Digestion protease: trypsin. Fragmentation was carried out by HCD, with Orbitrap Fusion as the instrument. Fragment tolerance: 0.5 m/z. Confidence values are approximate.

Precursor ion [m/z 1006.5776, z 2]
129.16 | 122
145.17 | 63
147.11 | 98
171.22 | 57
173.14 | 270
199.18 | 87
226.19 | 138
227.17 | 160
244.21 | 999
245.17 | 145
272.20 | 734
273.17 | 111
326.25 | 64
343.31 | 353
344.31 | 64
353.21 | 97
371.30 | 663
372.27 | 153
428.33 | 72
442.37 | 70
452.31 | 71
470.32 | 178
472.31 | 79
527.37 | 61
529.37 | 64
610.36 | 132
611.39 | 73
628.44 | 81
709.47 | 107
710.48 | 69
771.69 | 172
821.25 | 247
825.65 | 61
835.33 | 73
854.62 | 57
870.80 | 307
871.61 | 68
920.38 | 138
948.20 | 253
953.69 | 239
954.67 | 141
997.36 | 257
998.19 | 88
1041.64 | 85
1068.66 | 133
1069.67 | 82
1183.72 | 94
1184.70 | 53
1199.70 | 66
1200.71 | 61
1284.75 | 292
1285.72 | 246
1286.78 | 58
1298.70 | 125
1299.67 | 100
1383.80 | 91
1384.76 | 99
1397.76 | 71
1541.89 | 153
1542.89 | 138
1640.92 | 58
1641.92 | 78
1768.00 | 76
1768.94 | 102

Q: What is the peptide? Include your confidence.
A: TRLLVKNQDITTASVQPK
Assignment confidence: 90%
Lower-ranked matches: none in contention

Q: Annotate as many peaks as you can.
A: 147.11 [y1], 244.21 [y2], 372.27 [y3], 1641.92 [y15], 371.30 [b3], 825.65 [b7], 953.69 [b8], 1068.66 [b9], 1383.80 [b12], 1541.89 [b14], 771.69 [b14 2+], 1640.92 [b15], 1768.94 [b16], 129.16 [y1-H2O], 226.19 [y2-H2O], 227.17 [y2-NH3], 1041.64 [y10-H2O], 1284.75 [y12-NH3], 353.21 [b3-H2O], 343.31 [a3], 954.67 [b8 isotope], 1069.67 [b9 isotope], 1285.72 [y12-NH3 isotope], 1542.89 [b14 isotope]

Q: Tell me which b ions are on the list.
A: b3, b7, b8, b9, b12, b14, b15 and b16.

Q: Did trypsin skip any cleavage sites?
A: missed=2; after R2 and K6.